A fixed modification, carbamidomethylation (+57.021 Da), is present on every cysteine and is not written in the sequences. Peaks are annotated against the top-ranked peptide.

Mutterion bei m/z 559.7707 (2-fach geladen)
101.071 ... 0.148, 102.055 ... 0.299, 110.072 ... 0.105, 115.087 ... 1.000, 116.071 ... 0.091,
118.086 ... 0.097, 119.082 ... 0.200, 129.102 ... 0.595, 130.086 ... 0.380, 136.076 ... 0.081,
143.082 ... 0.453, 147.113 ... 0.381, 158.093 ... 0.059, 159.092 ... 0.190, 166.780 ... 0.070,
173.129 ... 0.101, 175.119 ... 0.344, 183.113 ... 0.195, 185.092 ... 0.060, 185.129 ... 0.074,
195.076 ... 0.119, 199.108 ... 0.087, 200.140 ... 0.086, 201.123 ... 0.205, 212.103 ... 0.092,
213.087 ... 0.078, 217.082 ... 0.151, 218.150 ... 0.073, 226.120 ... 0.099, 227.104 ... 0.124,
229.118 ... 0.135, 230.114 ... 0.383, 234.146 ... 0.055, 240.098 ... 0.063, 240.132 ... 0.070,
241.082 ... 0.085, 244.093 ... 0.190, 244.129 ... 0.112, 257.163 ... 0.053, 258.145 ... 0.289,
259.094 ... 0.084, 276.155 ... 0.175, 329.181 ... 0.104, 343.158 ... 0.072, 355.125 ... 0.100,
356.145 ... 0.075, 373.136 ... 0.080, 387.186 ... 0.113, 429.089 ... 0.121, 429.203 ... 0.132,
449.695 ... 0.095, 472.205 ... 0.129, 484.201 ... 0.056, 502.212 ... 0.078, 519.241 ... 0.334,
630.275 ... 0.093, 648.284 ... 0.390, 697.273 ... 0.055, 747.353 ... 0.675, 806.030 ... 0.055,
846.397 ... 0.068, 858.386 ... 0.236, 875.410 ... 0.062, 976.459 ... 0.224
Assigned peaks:
* 147.113 = y1
* 276.155 = y2
* 519.241 = y4
* 648.284 = y5
* 747.353 = y6
* 875.410 = y7
* 976.459 = y8
* 143.082 = b1
* 244.129 = b2
* 129.102 = y1-H2O
* 130.086 = y1-NH3
* 258.145 = y2-H2O
* 387.186 = y3-H2O
* 502.212 = y4-NH3
* 630.275 = y5-H2O
* 858.386 = y7-NH3
* 429.203 = y7-H2O^2
* 226.120 = b2-H2O
* 115.087 = a1
* 201.123 = VE-CO internal
* 212.103 = TQ-H2O internal
* 229.118 = VE internal
* 230.114 = TQ internal
* 241.082 = EE-H2O internal
* 244.093 = EN internal
* 259.094 = EE internal
* 329.181 = TQV internal
* 355.125 = ENE-H2O internal
* 373.136 = ENE internal
* 472.205 = VENE internal
* 101.071 = imm. Q
* 102.055 = imm. E
Top hit: (carb)-VTQVENEEK - confident
Mods: carbamylation on the N-terminus; Mass error: +1.5 ppm; Share of listed intensity explained: 71%; From protein: Nuclear envelope integral membrane protein 1 (NEMP1, O14524); Neutral mass: 1117.527 Da; Residues the ladder does not order: N6-E7

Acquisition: Organism: Homo sapiens. Recorded for this sample: clinical group: histologically normal; time: adult; material: adrenal gland; extract: basic reversed-phase peptide fractionation; method: basic reversed-phase fractionation, LTQ Orbitrap Velos; fraction: 18. Digestion enzyme: trypsin. Fragmented by HCD.